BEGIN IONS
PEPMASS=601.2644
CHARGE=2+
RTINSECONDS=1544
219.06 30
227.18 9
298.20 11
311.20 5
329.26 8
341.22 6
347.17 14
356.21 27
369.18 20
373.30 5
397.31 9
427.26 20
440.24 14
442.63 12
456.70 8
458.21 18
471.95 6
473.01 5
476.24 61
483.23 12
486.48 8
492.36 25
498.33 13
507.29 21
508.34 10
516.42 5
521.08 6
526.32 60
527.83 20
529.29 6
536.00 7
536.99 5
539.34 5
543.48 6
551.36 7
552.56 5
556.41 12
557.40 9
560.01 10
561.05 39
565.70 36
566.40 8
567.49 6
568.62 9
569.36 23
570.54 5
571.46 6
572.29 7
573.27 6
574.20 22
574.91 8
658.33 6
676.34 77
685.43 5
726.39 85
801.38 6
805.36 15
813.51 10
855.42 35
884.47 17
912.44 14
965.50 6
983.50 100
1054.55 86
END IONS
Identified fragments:
* 219.06 = y2 +AE
* 347.17 = y4 +GA
* 476.24 = y5 +E
* 805.36 = y8 +AT[Formyl]E
* 397.31 = b4
* 726.39 = b7 +AT[Formyl]E
* 855.42 = b8 +E
* 912.44 = b9 +G
* 983.50 = b10 +A
* 1054.55 = b11 +A
* 329.26 = y4-H2O
* 458.21 = y5-H2O
* 965.50 = b10-H2O
* 369.18 = a4
* 440.24 = a5
* 569.36 = a6
* 884.47 = a9
Peptide: VAPEAT[Formyl]EEGAAE, 55%; or VAPET[Formyl]AEEGAAE, 10%

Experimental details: Proteins were digested with trypsin. Fragment tolerance: 0.5 m/z.